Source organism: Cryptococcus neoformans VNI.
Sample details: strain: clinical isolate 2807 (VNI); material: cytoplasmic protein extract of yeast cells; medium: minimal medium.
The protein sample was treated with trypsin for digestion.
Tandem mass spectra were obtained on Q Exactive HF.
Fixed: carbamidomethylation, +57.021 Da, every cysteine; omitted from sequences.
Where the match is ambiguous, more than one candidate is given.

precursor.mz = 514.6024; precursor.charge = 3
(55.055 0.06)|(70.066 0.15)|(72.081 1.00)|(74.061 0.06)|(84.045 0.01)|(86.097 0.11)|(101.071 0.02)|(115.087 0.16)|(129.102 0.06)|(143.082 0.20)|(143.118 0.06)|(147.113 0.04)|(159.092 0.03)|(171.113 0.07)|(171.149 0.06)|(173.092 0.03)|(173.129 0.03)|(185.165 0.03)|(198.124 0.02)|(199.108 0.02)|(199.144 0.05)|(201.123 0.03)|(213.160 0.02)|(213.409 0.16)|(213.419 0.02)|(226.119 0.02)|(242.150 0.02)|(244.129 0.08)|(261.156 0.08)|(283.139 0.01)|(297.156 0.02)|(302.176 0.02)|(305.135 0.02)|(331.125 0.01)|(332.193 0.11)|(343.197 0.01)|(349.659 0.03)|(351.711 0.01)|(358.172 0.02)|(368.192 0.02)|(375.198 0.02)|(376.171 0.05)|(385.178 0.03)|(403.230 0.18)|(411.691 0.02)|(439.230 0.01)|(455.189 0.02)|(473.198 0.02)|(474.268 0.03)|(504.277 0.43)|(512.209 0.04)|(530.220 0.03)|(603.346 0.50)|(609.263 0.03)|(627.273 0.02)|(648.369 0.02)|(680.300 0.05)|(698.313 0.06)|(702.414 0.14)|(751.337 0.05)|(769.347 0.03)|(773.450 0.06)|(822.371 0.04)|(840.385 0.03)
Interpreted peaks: 147.113 y1; 74.061 y1^2; 261.156 y2; 332.193 y3; 403.230 y4; 504.277 y5; 603.346 y6; 302.176 y6^2; 702.414 y7; 351.711 y7^2; 773.450 y8; 143.082 b2; 244.129 b3; 358.172 b5; 473.198 b6; 530.220 b7; 627.273 b8; 698.313 b9; 769.347 b10; 840.385 b11; 129.102 y1-H2O; 343.197 y7-NH3^2; 226.119 b3-H2O; 283.139 b4-H2O; 455.189 b6-H2O; 512.209 b7-H2O; 609.263 b8-H2O; 680.300 b9-H2O; 751.337 b10-H2O; 822.371 b11-H2O; 115.087 a2; 143.118 AV-CO internal; 171.113 AV internal; 171.149 VV-CO internal; 173.092 AT internal; 173.129 VT-CO internal; 199.144 VV internal; 201.123 VT internal; 242.150 AAV internal; 297.156 GPAA internal; 331.125 TGGD internal; 70.066 P immonium; 72.081 V immonium
Top candidate: AATGGDGPAAAVVTAANK, probability 0.99
Elemental formula: C64H108N20O24
Mass error: +0.5 ppm
Matched intensity: 85%
Bond coverage: 15 of 17
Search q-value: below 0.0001
Protein: alcohol dehydrogenase (CNAG_07745, J9VTL4)
Protein's organism: Cryptococcus neoformans
Neutral mass: 1540.785 Da